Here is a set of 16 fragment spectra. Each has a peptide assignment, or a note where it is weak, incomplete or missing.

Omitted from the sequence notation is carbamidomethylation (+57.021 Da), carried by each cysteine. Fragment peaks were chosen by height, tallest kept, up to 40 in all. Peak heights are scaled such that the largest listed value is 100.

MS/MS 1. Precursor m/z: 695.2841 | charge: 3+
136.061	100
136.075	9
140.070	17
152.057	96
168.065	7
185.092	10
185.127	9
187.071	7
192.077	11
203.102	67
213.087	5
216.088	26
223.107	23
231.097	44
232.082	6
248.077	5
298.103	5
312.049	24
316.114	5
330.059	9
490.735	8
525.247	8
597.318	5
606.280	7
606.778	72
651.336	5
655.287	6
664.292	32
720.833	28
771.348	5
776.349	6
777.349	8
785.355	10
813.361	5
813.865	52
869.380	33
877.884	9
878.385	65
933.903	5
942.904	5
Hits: {"TEEGEIDYS(+79.97)AEEGENR(+10.01)R(+10.01)": "99%"}
PTMs: phosphorylation on S9, a heavy SILAC label on R16 and a heavy SILAC label on R17
Protein: Heterogeneous nuclear ribonucleoprotein L-like (HNRNPLL, Q8WVV9)
Residues: 27-43
Observed mass: 2082.830 Da
Order not fixed by the main ion series: T1-E2, E3-S9, A10-E12, G13-R16
Explained peaks: y1 185.13, y5 651.34, y8++ 490.74, b2 231.10, y9-H3PO4++ 525.25, y10-H3PO4++ 606.78, y11-H3PO4++ 664.29, y12-H3PO4++ 720.83, y13-H3PO4++ 785.36, y14-H3PO4++ 813.87, y15-H3PO4++ 878.39, y16-H3PO4++ 942.90, b2-H2O 213.09, a2 203.10, int. EG 187.07, int. EEG-H2O 298.10, int. EEG 316.11, immonium Y 136.08

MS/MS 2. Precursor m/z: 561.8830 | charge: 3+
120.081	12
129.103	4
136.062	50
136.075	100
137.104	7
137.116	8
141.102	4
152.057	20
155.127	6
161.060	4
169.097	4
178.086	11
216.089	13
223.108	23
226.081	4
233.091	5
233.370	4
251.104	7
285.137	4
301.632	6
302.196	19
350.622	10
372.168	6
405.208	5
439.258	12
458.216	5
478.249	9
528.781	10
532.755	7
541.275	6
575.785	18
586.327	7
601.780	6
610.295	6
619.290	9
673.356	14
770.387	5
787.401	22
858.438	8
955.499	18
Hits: {"YSS(+79.97)SGS(+79.97)PANSFHFK(+8.01)": "40%", "YSSS(+79.97)GS(+79.97)PANSFHFK(+8.01)": "35%", "YS(+79.97)SSGS(+79.97)PANSFHFK(+8.01)": "20%"}
The fragments leave the site open.
Protein: Eukaryotic elongation factor 2 kinase (EEF2K, O00418)
Residues: 69-82
Observed mass: 1682.627 Da
Explained peaks for the leading candidate: y1 155.13, y2 302.20, y3 439.26, y4 586.33, y5 673.36, y6 787.40, y7 858.44, y8 955.50, y8++ 478.25, b2 251.10, y1-H2O 137.12, y10-H3PO4++ 541.28, b2-H2O 233.09, a2 223.11, int. PA-CO 141.10, int. PA 169.10, int. FH 285.14, int. SFH 372.17, immonium F 120.08, immonium Y 136.08

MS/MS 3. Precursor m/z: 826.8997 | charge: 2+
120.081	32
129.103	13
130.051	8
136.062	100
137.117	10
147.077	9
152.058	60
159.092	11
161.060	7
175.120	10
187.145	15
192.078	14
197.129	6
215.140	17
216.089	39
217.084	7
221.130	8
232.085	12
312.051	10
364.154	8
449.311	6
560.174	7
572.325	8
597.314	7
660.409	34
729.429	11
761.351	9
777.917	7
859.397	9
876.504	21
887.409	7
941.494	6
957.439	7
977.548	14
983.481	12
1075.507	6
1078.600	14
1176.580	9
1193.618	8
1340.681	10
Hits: {"LTFDTTFS(+79.97)PNTGK(+8.01)K(+8.01)": "99%"}
PTMs: phosphorylation on S8, a heavy SILAC label on K13 and a heavy SILAC label on K14
Protein: Non-selective voltage-gated ion channel VDAC2 (VDAC2, P45880)
Residues: 108-121
Observed mass: 1651.785 Da
Order not fixed by the main ion series: L1-T2, F3-D4, T5-S8, P9-N10, T11-K14
Explained peaks: y4 449.31, y6 660.41, y10 1176.58, b2 215.14, y1-H2O 137.12, y7-H3PO4 729.43, y8-H3PO4 876.50, y9-H3PO4 977.55, y10-H3PO4 1078.60, y11-H3PO4 1193.62, y11-H3PO4++ 597.31, b2-H2O 197.13, a2 187.15, prec-H3PO4++ 777.92, int. TFD 364.15, immonium F 120.08

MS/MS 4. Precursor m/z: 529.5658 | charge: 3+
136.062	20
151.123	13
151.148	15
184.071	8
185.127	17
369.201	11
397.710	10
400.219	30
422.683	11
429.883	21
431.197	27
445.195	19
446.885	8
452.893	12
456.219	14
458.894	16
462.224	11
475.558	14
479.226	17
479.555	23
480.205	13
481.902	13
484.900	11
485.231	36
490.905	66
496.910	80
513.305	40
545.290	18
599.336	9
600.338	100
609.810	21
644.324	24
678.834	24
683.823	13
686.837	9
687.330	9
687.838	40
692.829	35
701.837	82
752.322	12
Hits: {"NSS(+79.97)ER(+10.01)EGHSINTR(+10.01)": "85%", "NS(+79.97)SER(+10.01)EGHSINTR(+10.01)": "15%"}
The fragments leave the site open.
PTMs: phosphorylation on S3, a heavy SILAC label on R5 and a heavy SILAC label on R13
Protein: Ataxin-2 (ATXN2, Q99700)
Residues: 477-489
Observed mass: 1585.676 Da
Order not fixed by the main ion series: N1-S3, R5-E6, N11-T12
Explained peaks for the leading candidate: y1 185.13, y3 400.22, y4 513.31, y5 600.34, y6++ 369.20, y7++ 397.71, y9++ 545.29, y10++ 609.81, y11-H3PO4++ 644.32, y12-H3PO4++ 687.84, b2-H2O 184.07, b7-H3PO4 752.32, b8-H3PO4++ 445.20, prec-H3PO4+++ 496.91

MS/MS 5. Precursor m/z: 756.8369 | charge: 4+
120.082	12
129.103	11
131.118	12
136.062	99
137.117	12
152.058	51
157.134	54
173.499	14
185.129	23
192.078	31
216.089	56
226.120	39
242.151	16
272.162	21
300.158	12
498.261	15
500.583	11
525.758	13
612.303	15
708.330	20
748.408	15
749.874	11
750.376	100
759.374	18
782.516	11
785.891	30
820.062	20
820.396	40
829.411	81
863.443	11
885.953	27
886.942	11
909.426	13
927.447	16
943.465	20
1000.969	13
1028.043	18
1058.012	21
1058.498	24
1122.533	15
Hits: {"ALDS(+79.97)NSLENDDLSAPGR(+10.01)EPGHFNPESR(+10.01)": "55%", "ALDSNS(+79.97)LENDDLSAPGR(+10.01)EPGHFNPESR(+10.01)": "40%"}
The fragments leave the site open.
Protein: Leucine-rich repeat flightless-interacting protein 1 (LRRFIP1, Q32MZ4)
Residues: 763-789
Observed mass: 3023.318 Da
Explained peaks for the leading candidate: y2 272.16, y4 498.26, y5 612.30, y6 759.37, y9++ 525.76, y13++ 750.38, y13+++ 500.58, y14++ 785.89, y15++ 829.41, y16++ 885.95, y17++ 943.47, y18++ 1000.97, y19++ 1058.01, y20++ 1122.53, b2 185.13, b3 300.16, y15-H2O++ 820.40, a2 157.13, int. APG 226.12, immonium F 120.08, y19++ isotope 1058.50

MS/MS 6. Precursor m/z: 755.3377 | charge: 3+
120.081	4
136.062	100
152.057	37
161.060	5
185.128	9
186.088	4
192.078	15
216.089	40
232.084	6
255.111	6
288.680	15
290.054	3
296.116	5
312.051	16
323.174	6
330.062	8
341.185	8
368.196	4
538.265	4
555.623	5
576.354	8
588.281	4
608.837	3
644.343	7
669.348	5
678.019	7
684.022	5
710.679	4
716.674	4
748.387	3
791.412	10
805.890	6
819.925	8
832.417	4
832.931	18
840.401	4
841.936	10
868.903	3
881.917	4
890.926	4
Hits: no peptide assigned
Observed mass: 2262.991 Da

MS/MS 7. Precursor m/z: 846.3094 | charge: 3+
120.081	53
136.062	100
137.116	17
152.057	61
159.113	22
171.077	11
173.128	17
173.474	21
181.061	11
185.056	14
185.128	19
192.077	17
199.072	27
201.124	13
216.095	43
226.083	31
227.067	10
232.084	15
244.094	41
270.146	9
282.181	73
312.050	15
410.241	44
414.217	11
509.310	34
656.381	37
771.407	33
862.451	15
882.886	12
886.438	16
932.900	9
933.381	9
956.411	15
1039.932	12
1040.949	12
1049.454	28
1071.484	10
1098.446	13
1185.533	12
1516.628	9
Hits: {"NESEDNK(+8.01)FS(+79.97)DDS(+79.97)DDDFVQPR(+10.01)": "70%", "NES(+79.97)EDNK(+8.01)FSDDS(+79.97)DDDFVQPR(+10.01)": "20%", "NES(+79.97)EDNK(+8.01)FS(+79.97)DDSDDDFVQPR(+10.01)": "10%"}
The fragments leave the site open.
Protein: Transcription intermediary factor 1-alpha (TRIM24, O15164)
Residues: 1017-1036
Observed mass: 2535.906 Da
Explained peaks for the leading candidate: y1 185.13, y2 282.18, y3 410.24, y4 509.31, y5 656.38, y6 771.41, y7 886.44, b2 244.09, y18-H3PO4++ 1098.45, b2-H2O 226.08, b2-NH3 227.07, immonium F 120.08

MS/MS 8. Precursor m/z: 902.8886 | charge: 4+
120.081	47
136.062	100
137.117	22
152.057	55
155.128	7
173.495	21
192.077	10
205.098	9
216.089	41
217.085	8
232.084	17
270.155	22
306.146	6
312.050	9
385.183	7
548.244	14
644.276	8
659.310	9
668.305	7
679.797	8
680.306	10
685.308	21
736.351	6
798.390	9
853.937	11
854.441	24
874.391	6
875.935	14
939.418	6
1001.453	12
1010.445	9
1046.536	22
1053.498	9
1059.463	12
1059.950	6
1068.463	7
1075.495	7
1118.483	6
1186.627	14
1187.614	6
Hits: unknown
Observed mass: 3607.525 Da

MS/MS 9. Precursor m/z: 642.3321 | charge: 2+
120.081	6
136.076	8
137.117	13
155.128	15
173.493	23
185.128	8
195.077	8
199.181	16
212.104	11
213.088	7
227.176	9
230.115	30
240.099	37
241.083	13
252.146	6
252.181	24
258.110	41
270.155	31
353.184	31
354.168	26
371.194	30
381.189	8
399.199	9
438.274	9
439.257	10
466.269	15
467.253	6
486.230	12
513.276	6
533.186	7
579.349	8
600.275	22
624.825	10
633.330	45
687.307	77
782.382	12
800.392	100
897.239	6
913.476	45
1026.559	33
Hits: {"QELILSNSEDK(+8.01)": "99%"}
PTMs: a heavy SILAC label on K11
Protein: Coatomer subunit alpha (COPA, P53621)
Residues: 261-271
Observed mass: 1282.650 Da
Order not fixed by the main ion series: Q1-E2
Explained peaks: y1 155.13, y2 270.16, y3 399.20, y4 486.23, y5 600.28, y6 687.31, y7 800.39, y8 913.48, y9 1026.56, b2 258.11, b3 371.19, y1-H2O 137.12, y2-H2O 252.15, y3-H2O 381.19, y7-H2O 782.38, b2-H2O 240.10, b2-NH3 241.08, b3-H2O 353.18, b3-NH3 354.17, b4-H2O 466.27, b4-NH3 467.25, b5-H2O 579.35, a2 230.12, prec-H2O++ 633.33, int. LI-CO 199.18, int. LI 227.18

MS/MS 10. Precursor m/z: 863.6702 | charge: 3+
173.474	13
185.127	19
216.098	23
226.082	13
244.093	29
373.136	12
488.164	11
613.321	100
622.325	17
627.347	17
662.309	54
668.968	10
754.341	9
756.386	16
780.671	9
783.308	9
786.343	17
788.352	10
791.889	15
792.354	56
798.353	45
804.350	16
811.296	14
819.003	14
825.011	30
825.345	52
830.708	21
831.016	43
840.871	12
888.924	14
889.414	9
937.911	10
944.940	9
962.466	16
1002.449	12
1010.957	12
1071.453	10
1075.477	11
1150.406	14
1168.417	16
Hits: not identified
Observed mass: 2587.989 Da

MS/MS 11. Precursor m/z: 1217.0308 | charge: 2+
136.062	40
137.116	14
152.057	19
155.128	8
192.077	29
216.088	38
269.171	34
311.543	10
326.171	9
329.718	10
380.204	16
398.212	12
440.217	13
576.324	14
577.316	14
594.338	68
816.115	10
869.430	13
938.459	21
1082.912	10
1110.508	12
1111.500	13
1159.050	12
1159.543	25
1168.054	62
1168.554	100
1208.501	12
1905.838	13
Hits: no peptide assigned
Observed mass: 2432.047 Da

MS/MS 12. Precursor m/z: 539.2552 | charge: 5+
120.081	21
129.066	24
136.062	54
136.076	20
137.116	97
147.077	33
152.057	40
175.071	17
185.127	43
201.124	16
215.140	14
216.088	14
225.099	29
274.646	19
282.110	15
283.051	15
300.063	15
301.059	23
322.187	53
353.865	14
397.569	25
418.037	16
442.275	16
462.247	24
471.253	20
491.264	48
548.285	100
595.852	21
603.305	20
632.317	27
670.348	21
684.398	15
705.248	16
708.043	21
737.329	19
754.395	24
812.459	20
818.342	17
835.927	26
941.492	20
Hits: {"SSS(+79.97)TELLSHYDSDIK(+8.01)EQK(+8.01)PEHR(+10.01)": "35%", "SSSTELLS(+79.97)HYDSDIK(+8.01)EQK(+8.01)PEHR(+10.01)": "30%", "SSST(+79.97)ELLSHYDSDIK(+8.01)EQK(+8.01)PEHR(+10.01)": "15%", "S(+79.97)SSTELLSHYDSDIK(+8.01)EQK(+8.01)PEHR(+10.01)": "10%"}
The fragments leave the site open.
Protein: Rho GTPase-activating protein 15 (ARHGAP15, Q53QZ3)
Residues: 210-231
Observed mass: 2691.240 Da
Explained peaks for the leading candidate: y1 185.13, y2 322.19, y4 548.29, y4++ 274.65, y5 684.40, y6 812.46, y7 941.49, y7++ 471.25, y9++ 595.85, y9+++ 397.57, y12++ 754.40, y13++ 835.93, y14+++ 603.31, y15+++ 632.32, b2 175.07, y7-H2O++ 462.25, a2 147.08, int. LS 201.12, int. SH 225.10, immonium Y 136.08

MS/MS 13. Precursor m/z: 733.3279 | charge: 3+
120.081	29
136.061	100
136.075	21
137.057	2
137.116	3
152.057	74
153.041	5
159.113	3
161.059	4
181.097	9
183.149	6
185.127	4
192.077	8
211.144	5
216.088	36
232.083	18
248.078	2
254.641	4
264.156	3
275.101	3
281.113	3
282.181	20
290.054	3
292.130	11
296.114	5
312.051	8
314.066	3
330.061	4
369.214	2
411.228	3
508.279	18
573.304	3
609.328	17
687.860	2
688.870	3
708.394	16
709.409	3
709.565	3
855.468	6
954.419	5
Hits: {"YQPLASTAS(+79.97)DNDFVTPEPR(+10.01)": "55%", "YQPLAS(+79.97)TASDNDFVTPEPR(+10.01)": "30%", "YQPLAST(+79.97)ASDNDFVTPEPR(+10.01)": "15%"}
The fragments leave the site open.
Protein: Condensin complex subunit 1 (NCAPD2, Q15021)
Residues: 1325-1343
Observed mass: 2196.962 Da
Explained peaks for the leading candidate: y1 185.13, y2 282.18, y3 411.23, y4 508.28, y4++ 254.64, y5 609.33, y6 708.39, y7 855.47, b2 292.13, b5 573.30, b2-NH3 275.10, int. PLAS 369.21, immonium F 120.08, immonium Y 136.08, y6 isotope 709.41

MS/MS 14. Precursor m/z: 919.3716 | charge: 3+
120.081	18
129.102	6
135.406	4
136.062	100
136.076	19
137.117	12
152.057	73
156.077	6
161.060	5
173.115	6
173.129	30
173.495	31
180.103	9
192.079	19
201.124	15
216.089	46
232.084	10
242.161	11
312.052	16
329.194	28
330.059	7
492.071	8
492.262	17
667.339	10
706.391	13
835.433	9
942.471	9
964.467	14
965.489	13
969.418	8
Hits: unidentified
Observed mass: 2755.093 Da

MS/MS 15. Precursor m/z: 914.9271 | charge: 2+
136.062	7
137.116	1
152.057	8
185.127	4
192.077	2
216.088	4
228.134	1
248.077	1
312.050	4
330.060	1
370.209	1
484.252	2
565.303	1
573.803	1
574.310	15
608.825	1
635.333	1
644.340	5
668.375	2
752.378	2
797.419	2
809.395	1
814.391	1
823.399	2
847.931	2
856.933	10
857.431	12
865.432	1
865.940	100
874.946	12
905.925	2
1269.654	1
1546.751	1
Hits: {"LNSEAS(+79.97)PSR(+10.01)EAINGQR(+10.01)": "95%"}
PTMs: phosphorylation on S6, a heavy SILAC label on R9 and a heavy SILAC label on R16
Protein: Chromatin assembly factor 1 subunit A (CHAF1A, Q13111)
Residues: 136-151
Observed mass: 1827.840 Da
Order not fixed by the main ion series: L1-N2, S3-S6, P7-R9, A11-I12, G14-Q15
Explained peaks: y1 185.13, y3 370.21, y4 484.25, y6 668.38, y7 797.42, y10++ 574.31, b2 228.13, y10-H2O++ 565.30, y11-H3PO4++ 608.83, y12-H3PO4++ 644.34, y14-H3PO4++ 752.38, y15-H3PO4++ 809.40, b15-H3PO4 1546.75, prec-H3PO4++ 865.94, prec-H2O++ 905.93

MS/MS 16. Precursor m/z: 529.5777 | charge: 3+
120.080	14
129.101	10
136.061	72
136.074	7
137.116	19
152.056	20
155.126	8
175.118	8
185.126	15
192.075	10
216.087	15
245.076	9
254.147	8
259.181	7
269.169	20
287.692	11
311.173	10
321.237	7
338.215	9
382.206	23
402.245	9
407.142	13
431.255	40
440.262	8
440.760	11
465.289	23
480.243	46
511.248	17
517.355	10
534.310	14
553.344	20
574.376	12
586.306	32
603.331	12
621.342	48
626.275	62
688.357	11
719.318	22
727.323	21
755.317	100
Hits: {"R(+10.01)SQEDEISS(+79.97)PVNK(+8.01)": "95%", "R(+10.01)SQEDEIS(+79.97)SPVNK(+8.01)": "5%"}
The fragments leave the site open.
PTMs: a heavy SILAC label on R1, phosphorylation on S9 and a heavy SILAC label on K13
Protein: Telomere-associated protein RIF1 (RIF1, Q5UIP0)
Residues: 2188-2200
Observed mass: 1585.711 Da
Order not fixed by the main ion series: R1-S2, S8-S9, P10-V11
Explained peaks for the leading candidate: y1 155.13, y2 269.17, y4 465.29, y6 719.32, b2 254.15, b3 382.21, b4 511.25, b5 626.28, b6 755.32, y1-H2O 137.12, y5-H3PO4 534.31, y6-H3PO4 621.34, y6-H3PO4++ 311.17, a6 727.32, int. ED 245.08

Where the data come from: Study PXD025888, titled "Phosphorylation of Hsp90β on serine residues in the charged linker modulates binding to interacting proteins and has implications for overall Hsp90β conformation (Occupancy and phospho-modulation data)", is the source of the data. The sample under study is from Homo sapiens. Data were collected on Orbitrap Fusion.